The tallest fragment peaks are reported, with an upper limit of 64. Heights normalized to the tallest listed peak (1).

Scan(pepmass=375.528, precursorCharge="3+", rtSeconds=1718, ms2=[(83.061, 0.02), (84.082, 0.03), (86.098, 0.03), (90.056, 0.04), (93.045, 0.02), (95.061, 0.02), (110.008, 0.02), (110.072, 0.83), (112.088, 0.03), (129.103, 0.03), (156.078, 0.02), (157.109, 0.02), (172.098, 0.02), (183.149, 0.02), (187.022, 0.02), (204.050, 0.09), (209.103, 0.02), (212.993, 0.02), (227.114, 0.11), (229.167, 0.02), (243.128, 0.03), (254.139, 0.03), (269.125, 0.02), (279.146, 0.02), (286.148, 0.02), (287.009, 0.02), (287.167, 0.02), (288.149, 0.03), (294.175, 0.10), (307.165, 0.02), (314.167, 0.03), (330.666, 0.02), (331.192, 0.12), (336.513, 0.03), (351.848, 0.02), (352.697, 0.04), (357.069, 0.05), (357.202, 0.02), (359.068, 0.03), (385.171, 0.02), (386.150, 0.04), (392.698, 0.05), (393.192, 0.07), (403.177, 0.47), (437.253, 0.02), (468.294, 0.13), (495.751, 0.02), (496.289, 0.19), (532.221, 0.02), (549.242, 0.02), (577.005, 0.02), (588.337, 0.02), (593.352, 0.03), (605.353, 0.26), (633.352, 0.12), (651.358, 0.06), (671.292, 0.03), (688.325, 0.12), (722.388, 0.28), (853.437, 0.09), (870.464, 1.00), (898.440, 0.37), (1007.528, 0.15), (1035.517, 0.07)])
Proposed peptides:
* RMDERPIHA | 0.99
Molecular formula: C46H77N17O14S
Bonds covered: 7 of 8
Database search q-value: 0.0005
Observed mass: 1123.562 Da
Residues the ladder does not order: R1-M2
What each peak is: imm(L/I) 86.098; y(1) 90.056; imm(H) 110.072; imm(R-NH3) 112.088; y(2)-H2O 209.103; y(2) 227.114; b(2) 288.149; y(6)-H2O(2+) 352.697; b(3)-H2O 385.171; b(3)-NH3 386.150; b(6)(2+) 393.192; b(3) 403.177; y(4) 437.253; internal ERPI 496.289; b(4) 532.221; y(5) 593.352; b(5)-NH3 671.292; b(5) 688.325; y(6) 722.388; a(8) 1007.528; b(8) 1035.517

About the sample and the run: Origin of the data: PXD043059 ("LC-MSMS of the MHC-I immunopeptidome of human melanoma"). In terms of species, the sample is from Homo sapiens. Sample conditions: extract: MHC class I immunoprecipitated peptides. Enzyme field: none; sample not digested. MS/MS acquired on orbitrap.